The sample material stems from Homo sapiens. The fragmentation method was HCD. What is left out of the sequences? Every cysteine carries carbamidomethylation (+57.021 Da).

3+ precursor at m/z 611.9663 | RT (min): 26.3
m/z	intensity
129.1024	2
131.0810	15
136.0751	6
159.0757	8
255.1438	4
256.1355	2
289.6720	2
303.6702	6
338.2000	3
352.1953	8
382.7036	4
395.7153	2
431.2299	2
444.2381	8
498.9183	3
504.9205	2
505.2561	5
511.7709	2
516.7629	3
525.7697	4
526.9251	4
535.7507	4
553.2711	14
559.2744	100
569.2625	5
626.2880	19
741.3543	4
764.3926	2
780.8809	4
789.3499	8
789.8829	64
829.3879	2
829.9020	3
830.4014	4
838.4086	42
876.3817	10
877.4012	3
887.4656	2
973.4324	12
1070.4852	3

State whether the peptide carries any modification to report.
No, none to report.

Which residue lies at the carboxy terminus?
Tyrosine [Y].

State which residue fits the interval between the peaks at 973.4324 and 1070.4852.
The spacing comes out at 97.0528. That corresponds to proline (P), residue mass 97.0528.

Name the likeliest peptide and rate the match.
{"SAPPTRGPPPSYGGSSRY": "99%"}

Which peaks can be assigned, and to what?
a2 131.08, imm. Y 136.08, b2 159.08, b8(2+) 382.70, b9(2+) 431.23, y15(3+) 526.93, y10(2+) 535.75, y16(3+) 559.27, y5 569.26, y6 626.29, y14(2+) 741.35, y15-18(2+) 780.88, y7 789.35, y15(2+) 789.88, y16-17(2+) 829.90, y16-17(2+)+i 830.40, y16(2+) 838.41, y8 876.38, y9 973.43, y10 1070.49